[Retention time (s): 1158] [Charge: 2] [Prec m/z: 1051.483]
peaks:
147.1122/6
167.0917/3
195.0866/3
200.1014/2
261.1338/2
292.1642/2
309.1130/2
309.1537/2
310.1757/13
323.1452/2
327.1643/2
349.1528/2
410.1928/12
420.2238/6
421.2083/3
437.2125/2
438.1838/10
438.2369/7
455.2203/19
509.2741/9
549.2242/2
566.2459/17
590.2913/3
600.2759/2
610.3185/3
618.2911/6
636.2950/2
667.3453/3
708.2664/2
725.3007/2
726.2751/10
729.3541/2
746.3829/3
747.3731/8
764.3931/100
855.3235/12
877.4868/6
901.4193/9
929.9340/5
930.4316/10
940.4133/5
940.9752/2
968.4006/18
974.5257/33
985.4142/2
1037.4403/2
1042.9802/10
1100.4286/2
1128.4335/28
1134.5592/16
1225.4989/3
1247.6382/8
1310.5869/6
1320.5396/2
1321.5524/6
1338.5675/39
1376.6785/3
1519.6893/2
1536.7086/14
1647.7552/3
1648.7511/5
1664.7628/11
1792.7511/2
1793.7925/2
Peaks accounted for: 147.11 y1; 167.09 GH-28 internal; 195.09 GH internal; 200.10 AQ internal; 292.16 y2-18; 310.18 y2; 323.15 GHQ internal; 327.16 PGTA internal; 410.19 a4; 420.22 y3-18; 421.21 y3-17; 438.18 b4; 438.24 y3; 509.27 y4; 549.22 b5-17; 566.25 b5; 610.32 y5; 618.29 PGTAQY internal; 667.35 y6; 708.27 b6-18; 726.28 b6; 746.38 y7-18; 747.37 y7-17; 764.39 y7; 855.32 b7; 877.49 y8; 901.42 y15(2+); 929.93 y16(2+); 930.43 y16(2+) 13C; 940.41 a8; 968.40 b8; 974.53 y9; 1042.98 prec-17(2+); 1128.43 b9; 1134.56 y10; 1225.50 b10; 1247.64 y11; 1320.54 b11-18; 1321.55 b11-17; 1338.57 b11; 1376.68 y12; 1519.69 y13-17; 1536.71 y13; 1647.76 y14-17; 1648.75 y14-17 13C; 1664.76 b15
Assignment: GWGHQC(+57.02)ELC(+57.02)PLPGTAQYK
Reliability: 0.99
Modified residues: carbamidomethylation on C6 and carbamidomethylation on C9 | Calculated mass: 2100.9510 Da | Explained intensity: 89% | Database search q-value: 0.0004 | Protein: Fibrillin-2 (FBN2, P35556) | Position in protein: 2417-2434 | Organism: Homo sapiens | Neutral mass: 2100.951 Da

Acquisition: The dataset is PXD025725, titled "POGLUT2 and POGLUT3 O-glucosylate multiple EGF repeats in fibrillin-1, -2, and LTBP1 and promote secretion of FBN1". The sample material stems from Homo sapiens. Recorded for this sample: strain: HEK293T; material: recombinant protein purified from conditioned medium; genotype: wild type; protein: FBN2 C-terminal fragment. The protease here was trypsin. Instrument = Q Exactive; fragmentation = HCD.